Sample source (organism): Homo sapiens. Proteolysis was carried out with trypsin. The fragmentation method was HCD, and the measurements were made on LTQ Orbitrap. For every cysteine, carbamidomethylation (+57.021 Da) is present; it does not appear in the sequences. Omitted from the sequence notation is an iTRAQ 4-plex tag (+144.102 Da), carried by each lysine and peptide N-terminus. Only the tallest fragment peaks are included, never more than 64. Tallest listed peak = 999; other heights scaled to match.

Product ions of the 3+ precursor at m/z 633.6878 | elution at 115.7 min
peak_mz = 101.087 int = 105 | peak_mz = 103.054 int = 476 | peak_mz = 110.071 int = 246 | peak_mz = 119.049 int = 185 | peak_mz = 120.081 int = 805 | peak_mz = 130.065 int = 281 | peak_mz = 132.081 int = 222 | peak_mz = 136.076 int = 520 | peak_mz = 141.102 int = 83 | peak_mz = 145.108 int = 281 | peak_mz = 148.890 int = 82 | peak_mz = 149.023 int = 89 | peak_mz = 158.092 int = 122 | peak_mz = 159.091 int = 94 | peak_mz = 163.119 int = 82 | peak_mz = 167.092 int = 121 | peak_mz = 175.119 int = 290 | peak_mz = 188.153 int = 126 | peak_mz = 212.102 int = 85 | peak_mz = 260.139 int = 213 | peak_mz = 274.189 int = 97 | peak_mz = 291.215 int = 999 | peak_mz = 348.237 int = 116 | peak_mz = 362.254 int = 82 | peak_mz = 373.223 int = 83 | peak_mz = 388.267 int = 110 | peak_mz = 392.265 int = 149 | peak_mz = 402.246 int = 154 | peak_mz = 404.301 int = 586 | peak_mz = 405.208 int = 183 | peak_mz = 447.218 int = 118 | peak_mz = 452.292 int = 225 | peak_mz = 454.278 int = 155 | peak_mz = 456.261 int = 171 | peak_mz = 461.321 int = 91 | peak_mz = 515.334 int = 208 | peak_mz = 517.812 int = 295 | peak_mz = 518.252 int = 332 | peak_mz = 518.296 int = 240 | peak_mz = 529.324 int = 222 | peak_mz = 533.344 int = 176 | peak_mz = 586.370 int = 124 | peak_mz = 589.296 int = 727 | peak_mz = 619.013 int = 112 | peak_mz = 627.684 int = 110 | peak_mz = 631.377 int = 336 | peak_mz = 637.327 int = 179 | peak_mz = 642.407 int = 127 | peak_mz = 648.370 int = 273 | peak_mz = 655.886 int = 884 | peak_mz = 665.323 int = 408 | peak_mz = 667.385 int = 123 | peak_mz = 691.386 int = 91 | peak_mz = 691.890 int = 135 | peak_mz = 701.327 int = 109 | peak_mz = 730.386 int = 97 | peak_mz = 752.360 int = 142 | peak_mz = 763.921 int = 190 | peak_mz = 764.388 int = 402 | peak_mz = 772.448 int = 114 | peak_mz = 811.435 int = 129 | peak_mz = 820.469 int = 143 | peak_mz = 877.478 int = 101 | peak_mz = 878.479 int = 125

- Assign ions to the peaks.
  Imm-Y = 136.076; tag ion = 145.108; y1-NH3 = 158.092; y1 = 175.119; b1 = 260.139; b2 = 373.223; y3 = 405.208; y6^2 = 452.292; b3-H2O = 456.261; y7^2 = 517.812; y4 = 518.296; b4 = 589.296; prec-H2O^3 = 627.684; y5 = 631.377; y9^2 = 655.886; b9^2 = 691.386; b9^2 13C = 691.890; b5 = 752.360; y11^2 = 763.921; y12^2 = 820.469

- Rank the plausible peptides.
  DLTDYLMKILTER (confident, 99%)

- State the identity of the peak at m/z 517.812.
  The peak at m/z 517.812 belongs to y7^2, i.e. the last 7 residues (MKILTER), charge 2+.

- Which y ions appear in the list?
  y1, y3, y4, y5, y6, y7, y9, y11 and y12.